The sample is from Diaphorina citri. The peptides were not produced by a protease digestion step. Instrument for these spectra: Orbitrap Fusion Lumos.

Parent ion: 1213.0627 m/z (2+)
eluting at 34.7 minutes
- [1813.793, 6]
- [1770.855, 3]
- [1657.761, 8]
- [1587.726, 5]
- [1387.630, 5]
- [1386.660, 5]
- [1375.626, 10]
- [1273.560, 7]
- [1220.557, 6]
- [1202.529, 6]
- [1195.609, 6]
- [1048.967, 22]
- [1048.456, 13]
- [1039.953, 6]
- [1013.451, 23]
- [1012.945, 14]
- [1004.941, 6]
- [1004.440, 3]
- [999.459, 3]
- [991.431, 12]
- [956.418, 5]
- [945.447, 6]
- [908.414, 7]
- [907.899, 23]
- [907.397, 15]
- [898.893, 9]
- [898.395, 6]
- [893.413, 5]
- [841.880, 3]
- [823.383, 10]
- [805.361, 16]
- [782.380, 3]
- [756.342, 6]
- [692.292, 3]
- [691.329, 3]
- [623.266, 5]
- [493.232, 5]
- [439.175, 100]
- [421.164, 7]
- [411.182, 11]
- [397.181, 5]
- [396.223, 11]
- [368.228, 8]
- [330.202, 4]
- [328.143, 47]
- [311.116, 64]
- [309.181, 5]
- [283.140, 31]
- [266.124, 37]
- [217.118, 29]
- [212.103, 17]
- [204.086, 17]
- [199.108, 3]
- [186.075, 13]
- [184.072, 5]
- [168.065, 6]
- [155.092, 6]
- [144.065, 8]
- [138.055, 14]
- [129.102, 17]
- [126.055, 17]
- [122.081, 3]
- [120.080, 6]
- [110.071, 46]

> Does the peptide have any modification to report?
Yes, the peptide carries acetylation on the N-terminus.

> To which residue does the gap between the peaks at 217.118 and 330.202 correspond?
The interval measures 113.084 and matches leucine or isoleucine (L/I), residue mass 113.084.

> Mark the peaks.
mz,ion
217.118,y2 +PT
330.202,y3 +L
945.447,y18²⁺
311.116,b2 +(ac)-MH
439.175,b3 +Q
623.266,b5 +PS
823.383,b7 +SL
1220.557,b10 +PYH
756.342,b13²⁺ +YGA
1813.793,b16 +STN
907.397,b16²⁺
1012.945,b18²⁺ +PN
1048.456,b19²⁺ +A
199.108,y2-H2O
893.413,y17-NH3²⁺
421.164,b3-H2O
692.292,b6-H2O
805.361,b7-H2O
1202.529,b10-H2O
841.880,b15-NH3²⁺
898.395,b16-H2O²⁺
898.893,b16-NH3²⁺
1004.440,b18-NH3²⁺
1039.953,b19-NH3²⁺
411.182,a3
212.103,internal NP
266.124,internal HQ
283.140,internal PNA
396.223,internal PNAL
397.181,internal NPNA
110.071,imm. H
907.899,b16²⁺ isotope
1004.941,b18-NH3²⁺ isotope
1013.451,b18²⁺ isotope
1048.967,b19²⁺ isotope

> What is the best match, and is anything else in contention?
(ac)-MHQPSSLPYHYGASTNPNALPT, 99%

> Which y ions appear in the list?
y2, y3 and y18.

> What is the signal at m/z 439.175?
It is b3 at m/z 439.175: the first 3 residues (MHQ), charge 1+.

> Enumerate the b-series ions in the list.
b2, b3, b5, b7, b10, b13, b16, b18 and b19.

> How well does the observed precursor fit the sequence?
Expected m/z 1213.0657; deviation -2.5 ppm.